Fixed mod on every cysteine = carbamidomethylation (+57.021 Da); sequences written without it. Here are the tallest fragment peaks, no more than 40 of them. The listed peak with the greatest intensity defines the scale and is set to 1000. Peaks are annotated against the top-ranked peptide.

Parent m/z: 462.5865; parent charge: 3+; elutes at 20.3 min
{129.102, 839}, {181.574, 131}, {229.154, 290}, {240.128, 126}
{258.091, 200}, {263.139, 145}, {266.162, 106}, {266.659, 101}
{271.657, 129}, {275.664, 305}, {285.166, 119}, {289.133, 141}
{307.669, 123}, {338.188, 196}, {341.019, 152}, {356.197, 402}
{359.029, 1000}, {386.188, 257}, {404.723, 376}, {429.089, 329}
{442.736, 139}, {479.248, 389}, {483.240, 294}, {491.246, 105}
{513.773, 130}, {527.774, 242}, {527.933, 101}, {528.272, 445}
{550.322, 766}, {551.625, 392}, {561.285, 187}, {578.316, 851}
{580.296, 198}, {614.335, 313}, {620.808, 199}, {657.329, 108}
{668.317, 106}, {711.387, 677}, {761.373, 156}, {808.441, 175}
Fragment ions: y2 +PL (229.154); y5 +PCK (614.335); y5++ (307.669); y6 +P (711.387); y6++ (356.197); y7 +P (808.441); y7++ (404.723); b2 +QR (285.166); b4 +HG (479.248); b4++ (240.128); b5 +V (578.316); b6++ +P (338.188); b5-NH3 (561.285); a5 (550.322); int PCK (386.188); int PPCK (483.240); int PPPCK (580.296)
Assignment: QRHGVPPPCKPL
Match confidence: very strong, 99%
Formula: C61H100N20O15S | Calculated mass: 1384.7398 Da | Error: -1.5 ppm | Protein match: Tyrosine-protein phosphatase non-receptor type 23 (PTPN23, Q9H3S7) | Position in protein: 1458-1469 | Protein's organism: Homo sapiens

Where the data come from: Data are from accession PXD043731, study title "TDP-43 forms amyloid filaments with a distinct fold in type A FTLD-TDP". Material from Homo sapiens was analysed. The protease used was chymotrypsin. Instrument used: Orbitrap Eclipse. Fragmentation used: HCD.